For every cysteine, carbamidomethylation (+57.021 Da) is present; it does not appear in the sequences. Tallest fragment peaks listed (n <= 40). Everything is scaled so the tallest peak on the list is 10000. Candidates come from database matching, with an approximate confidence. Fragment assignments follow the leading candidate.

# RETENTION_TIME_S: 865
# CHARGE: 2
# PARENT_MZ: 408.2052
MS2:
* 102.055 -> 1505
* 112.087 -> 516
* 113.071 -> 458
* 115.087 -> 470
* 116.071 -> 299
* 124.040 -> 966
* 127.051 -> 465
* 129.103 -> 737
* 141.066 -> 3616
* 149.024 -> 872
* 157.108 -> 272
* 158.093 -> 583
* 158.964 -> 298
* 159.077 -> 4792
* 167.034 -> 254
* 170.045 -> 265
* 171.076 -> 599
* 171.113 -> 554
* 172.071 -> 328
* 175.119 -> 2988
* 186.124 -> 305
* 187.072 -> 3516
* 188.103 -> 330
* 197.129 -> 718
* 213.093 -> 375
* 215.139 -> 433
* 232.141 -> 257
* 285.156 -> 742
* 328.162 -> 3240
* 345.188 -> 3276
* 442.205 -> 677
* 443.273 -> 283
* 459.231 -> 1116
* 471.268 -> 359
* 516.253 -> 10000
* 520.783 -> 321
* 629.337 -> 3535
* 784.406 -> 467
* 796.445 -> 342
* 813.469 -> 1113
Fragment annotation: y1 = 175.119 | y2 = 232.141 | y3 = 345.188 | y4 = 459.231 | y5 = 516.253 | y6 = 629.337 | b2 = 187.072 | y1-18 = 157.108 | y1-17 = 158.093 | y3-17 = 328.162 | y4-17 = 442.205 | a2 = 159.077 | internal P(ox)G = 171.076 | internal IG = 171.113 | internal GN = 172.071 | internal IGN = 285.156 | immonium E = 102.055 | immonium R-17 = 112.087
Peptide matches: {"GEIGNP(ox)GR": 0.90}
Explained intensity: 74%; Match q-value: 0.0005; Source protein: Collagen type I alpha 2 chain (COL1A2, F6RTI8); Residues: 662-669; Precursor neutral mass: 814.396 Da; Order not fixed by the main ion series: G1-E2

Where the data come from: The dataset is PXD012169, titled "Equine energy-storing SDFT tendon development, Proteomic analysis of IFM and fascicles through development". Biological source: Equus caballus. Recorded for this sample: material: superficial digital flexor tendon fascicles; time: foetus (6-9 months gestation). The protease here was trypsin. Measurements were performed with Q Exactive as the instrument.